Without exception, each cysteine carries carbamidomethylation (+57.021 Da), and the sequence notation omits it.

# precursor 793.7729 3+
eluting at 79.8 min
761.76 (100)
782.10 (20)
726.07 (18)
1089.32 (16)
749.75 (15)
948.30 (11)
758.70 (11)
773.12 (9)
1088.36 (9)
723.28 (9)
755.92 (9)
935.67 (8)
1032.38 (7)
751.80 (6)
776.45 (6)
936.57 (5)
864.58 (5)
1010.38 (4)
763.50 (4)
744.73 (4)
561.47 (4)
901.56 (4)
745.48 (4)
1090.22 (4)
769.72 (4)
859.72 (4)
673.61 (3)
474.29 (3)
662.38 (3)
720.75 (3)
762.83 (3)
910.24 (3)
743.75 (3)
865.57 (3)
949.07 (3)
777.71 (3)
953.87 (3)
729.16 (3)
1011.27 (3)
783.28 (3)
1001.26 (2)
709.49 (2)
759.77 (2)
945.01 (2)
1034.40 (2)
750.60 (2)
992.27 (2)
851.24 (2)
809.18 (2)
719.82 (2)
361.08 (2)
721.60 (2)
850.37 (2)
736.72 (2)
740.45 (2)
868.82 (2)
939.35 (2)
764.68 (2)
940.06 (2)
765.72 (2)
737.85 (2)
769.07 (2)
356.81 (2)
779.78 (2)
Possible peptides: {"TTGGPAPVVRPAIAGVATTTSLRAD": "high"}
PTMs: none; From protein: Nascent polypeptide-associated complex subunit alpha, muscle-specific form (Naca, P70670); Position in protein: 540-564; Organism: Mus musculus; Specificity: one end was not made by the enzyme; Order not fixed by the main ion series: P5-A6, P7-V16, L22-R23, A24-D25
Assigned peaks:
ion	m/z
y4	474.29
y5	561.47
y6	662.38
y7	763.50
y8	864.58
y9	935.67
y19++	948.30
y21++	1032.38
y23++	1089.32
b16++	723.28
b17++	758.70
b18++	809.18
b19++	859.72
b20++	910.24
b23++	1088.36
b23+++	726.07
b17-H2O++ or b24+++	749.75
y7 M+1	764.68
y8 M+1	865.57

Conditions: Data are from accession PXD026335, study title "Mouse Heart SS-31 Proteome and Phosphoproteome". The analysed material came from Mus musculus. Conditions of this sample: material: heart; extract: phosphopeptide enrichment (Fe-IMAC); method: LTQ Orbitrap Velos, CID ion trap MS/MS. The peptides come from proteins digested with trypsin. Fragmentation was carried out by CID. Fragment tolerance: 0.5 m/z.